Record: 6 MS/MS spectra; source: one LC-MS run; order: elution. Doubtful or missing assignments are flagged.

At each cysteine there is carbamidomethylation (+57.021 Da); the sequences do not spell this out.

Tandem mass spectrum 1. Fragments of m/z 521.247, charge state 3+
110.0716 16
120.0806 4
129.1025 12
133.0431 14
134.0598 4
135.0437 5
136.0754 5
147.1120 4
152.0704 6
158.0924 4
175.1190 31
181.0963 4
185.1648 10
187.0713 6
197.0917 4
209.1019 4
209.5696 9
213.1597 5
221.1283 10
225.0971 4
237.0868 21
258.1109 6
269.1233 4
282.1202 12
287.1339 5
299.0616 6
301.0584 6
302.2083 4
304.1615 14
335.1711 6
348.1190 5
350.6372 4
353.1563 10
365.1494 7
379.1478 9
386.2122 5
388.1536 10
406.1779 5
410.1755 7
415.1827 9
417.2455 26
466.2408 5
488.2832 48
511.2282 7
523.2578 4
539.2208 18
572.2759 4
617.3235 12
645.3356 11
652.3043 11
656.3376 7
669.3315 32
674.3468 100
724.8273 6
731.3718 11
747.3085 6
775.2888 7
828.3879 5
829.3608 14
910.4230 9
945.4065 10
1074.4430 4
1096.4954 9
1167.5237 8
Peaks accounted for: nothing assigned
Proposed peptide: no confident match

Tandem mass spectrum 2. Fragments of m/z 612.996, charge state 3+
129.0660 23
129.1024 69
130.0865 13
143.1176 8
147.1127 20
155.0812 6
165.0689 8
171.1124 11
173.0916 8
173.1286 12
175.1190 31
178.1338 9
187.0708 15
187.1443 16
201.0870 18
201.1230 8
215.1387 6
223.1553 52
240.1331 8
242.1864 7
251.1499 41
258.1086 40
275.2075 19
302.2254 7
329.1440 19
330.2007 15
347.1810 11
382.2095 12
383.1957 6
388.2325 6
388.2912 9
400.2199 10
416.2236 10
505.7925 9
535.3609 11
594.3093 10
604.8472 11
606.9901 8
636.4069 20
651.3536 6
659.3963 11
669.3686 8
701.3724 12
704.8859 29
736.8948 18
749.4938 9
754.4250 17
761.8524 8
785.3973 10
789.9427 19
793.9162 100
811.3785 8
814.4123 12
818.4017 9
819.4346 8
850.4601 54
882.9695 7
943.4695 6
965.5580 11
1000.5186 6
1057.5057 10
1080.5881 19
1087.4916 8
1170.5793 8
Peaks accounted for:
m/z 129.0660: b2
m/z 129.1024: y1-H2O
m/z 130.0865: y1-NH3
m/z 147.1127: y1
m/z 258.1086: b3
m/z 275.2075: y2
m/z 329.1440: b4
m/z 388.2912: y3
m/z 535.3609: y4
m/z 604.8472: y10++
m/z 606.9901: p-NH3+++
m/z 636.4069: y5
m/z 669.3686: y11++
m/z 704.8859: y12++
m/z 749.4938: y6
m/z 754.4250: y13++
m/z 789.9427: y14++
m/z 882.9695: y16++
m/z 965.5580: y8
m/z 1080.5881: y9
m/z 1087.4916: b11
Proposed peptide: AGEAVAEKDSEITFIKK isolated at M+1 99%
Backbone bonds with an ion: 15 of 16 | Order not shown by the fragments: S10-E11

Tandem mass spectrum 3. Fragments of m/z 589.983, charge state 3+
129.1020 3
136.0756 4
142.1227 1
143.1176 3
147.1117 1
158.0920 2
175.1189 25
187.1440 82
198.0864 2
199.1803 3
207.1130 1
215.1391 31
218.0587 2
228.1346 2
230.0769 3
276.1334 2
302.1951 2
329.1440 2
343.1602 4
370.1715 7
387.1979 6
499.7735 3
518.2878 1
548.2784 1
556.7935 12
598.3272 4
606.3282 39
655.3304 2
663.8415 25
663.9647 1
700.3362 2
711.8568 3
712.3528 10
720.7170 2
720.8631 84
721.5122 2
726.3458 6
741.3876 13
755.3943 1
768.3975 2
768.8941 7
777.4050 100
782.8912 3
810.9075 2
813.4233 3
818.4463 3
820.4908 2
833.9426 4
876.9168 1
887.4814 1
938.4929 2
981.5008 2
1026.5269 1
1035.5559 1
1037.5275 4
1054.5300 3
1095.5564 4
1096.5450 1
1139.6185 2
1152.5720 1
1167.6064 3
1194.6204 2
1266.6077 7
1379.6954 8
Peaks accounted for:
m/z 158.0920: y1-NH3
m/z 175.1189: y1
m/z 187.1440: a2
m/z 215.1391: b2
m/z 228.1346: internal-IN
m/z 230.0769: internal-ND
m/z 329.1440: internal-NDV
m/z 343.1602: internal-IND
m/z 370.1715: y3-NH3
m/z 387.1979: y3
m/z 499.7735: y9++
m/z 548.2784: y10-NH3++
m/z 556.7935: y10++
m/z 606.3282: b11++
m/z 655.3304: y12-NH3++
m/z 663.8415: y12++
m/z 711.8568: y13-H2O++
m/z 712.3528: y13-NH3++
m/z 720.8631: y13++
m/z 741.3876: y7
m/z 768.3975: y14-H2O++
m/z 768.8941: y14-NH3++
m/z 777.4050: y14++
m/z 833.9426: y15++
m/z 1095.5564: y10-NH3
m/z 1194.6204: b11-NH3
Proposed peptide: TLINDVNTRPSGIPDR 75%

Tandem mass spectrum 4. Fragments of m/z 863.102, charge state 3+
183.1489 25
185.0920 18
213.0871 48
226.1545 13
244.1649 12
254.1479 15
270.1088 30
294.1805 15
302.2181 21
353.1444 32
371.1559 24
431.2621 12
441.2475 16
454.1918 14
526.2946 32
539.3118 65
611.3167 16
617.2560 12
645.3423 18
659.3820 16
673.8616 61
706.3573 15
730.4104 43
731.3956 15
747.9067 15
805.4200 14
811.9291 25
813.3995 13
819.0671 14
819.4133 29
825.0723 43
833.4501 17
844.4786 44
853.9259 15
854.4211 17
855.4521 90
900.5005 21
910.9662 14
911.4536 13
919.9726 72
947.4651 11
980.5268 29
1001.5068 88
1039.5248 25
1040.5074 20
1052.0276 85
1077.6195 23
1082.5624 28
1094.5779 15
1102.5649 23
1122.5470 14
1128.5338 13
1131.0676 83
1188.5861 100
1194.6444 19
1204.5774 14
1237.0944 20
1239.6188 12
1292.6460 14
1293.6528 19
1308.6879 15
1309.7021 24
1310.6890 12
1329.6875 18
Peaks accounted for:
m/z 183.1489: a2
m/z 185.0920: internal-PD-CO
m/z 213.0871: internal-PD
m/z 270.1088: internal-PDG
m/z 371.1559: internal-PDGT
m/z 539.3118: y9++
m/z 645.3423: y11++
m/z 659.3820: y6
m/z 673.8616: y12++
m/z 730.4104: y13++
m/z 811.9291: y14++
m/z 825.0723: y22+++
m/z 855.4521: y15++
m/z 910.9662: y16-H2O++
m/z 911.4536: y16-NH3++
m/z 919.9726: y16++
m/z 1001.5068: y17++
m/z 1040.5074: b19-H2O++
m/z 1052.0276: y18++
m/z 1077.6195: y9
m/z 1102.5649: y19++
m/z 1122.5470: y20-NH3++
m/z 1131.0676: y20++
m/z 1188.5861: y21++
m/z 1237.0944: y22++
m/z 1293.6528: p++
m/z 1329.6875: y12-NH3
Proposed peptide: LPDGTTYESYLGPDYVRAVSNLR isolated at M+1 99%
Backbone bonds with an ion: 14 of 22 | Order not shown by the fragments: P13-D14, Y15-R17, A18-R23

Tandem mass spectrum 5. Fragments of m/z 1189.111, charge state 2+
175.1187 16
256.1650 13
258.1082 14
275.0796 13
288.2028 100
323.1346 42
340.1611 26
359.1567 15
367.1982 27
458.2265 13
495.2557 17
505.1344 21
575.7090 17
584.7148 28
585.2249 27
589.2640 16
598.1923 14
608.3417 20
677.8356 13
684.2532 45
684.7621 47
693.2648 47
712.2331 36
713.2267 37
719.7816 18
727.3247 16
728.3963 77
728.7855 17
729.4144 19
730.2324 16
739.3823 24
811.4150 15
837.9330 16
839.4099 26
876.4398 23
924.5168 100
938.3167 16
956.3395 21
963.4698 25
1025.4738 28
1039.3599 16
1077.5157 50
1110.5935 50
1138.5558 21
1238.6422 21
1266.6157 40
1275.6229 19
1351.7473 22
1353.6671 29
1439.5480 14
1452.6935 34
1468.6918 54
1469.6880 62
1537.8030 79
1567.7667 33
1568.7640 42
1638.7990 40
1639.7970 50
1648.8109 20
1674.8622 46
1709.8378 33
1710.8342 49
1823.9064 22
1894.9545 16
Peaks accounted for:
m/z 175.1187: y1
m/z 288.2028: y2
m/z 458.2265: b4
m/z 589.2640: b5
m/z 728.3963: y6
m/z 811.4150: a7
m/z 837.9330: y14++
m/z 839.4099: b7
m/z 924.5168: y8
m/z 1025.4738: b9
m/z 1110.5935: y9
m/z 1138.5558: b10
m/z 1238.6422: y10
m/z 1266.6157: b11
m/z 1351.7473: y11
m/z 1452.6935: b12
m/z 1537.8030: y13
m/z 1648.8109: b14
m/z 1674.8622: y14
Proposed peptide: TIDQMLHGELQWPVPEVDLR isolated at M+1 99%
Backbone bonds with an ion: 11 of 19 | Order not shown by the fragments: T1-Q4, G8-E9, P13-V14, P15-D18

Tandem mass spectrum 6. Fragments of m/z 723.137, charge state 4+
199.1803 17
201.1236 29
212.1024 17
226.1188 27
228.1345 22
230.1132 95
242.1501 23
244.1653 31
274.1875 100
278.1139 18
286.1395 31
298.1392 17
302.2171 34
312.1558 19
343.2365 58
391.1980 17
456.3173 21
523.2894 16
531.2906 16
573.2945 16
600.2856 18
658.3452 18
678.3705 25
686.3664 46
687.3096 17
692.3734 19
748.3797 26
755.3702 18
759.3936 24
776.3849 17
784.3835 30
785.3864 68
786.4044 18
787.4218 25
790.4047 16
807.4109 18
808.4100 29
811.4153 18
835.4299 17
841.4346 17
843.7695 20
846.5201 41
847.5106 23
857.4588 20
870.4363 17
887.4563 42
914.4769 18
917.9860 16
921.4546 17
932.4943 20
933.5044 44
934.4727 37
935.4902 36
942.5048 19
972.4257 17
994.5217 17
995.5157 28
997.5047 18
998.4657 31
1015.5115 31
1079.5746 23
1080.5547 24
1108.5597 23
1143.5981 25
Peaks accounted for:
m/z 212.1024: b2-H2O
m/z 230.1132: b2
m/z 274.1875: y2
m/z 286.1395: internal-ADV
m/z 531.2906: y5
m/z 759.3936: y7
m/z 808.4100: b14-NH3++
m/z 870.4363: y8-NH3
m/z 887.4563: y8
m/z 917.9860: y16++
m/z 997.5047: y9-H2O
m/z 1015.5115: y9
m/z 1143.5981: y10
Proposed peptide: TQIQNIDIQHLAEQLKQQVEAADVR isolated at M+1 90%
Backbone bonds with an ion: 8 of 24 | Order not shown by the fragments: T1-Q2, I3-Q9, H10-L15, V19-E20, A21-D23, V24-R25

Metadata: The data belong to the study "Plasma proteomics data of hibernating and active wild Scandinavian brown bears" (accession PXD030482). The sample was prepared from Ursus arctos arctos. Experimental condition: material: blood plasma (EDTA); extract: 50K MWCO filter permeate. Peptides were generated by digestion with trypsin. Note that the data were acquired on Q Exactive HF with HCD fragmentation.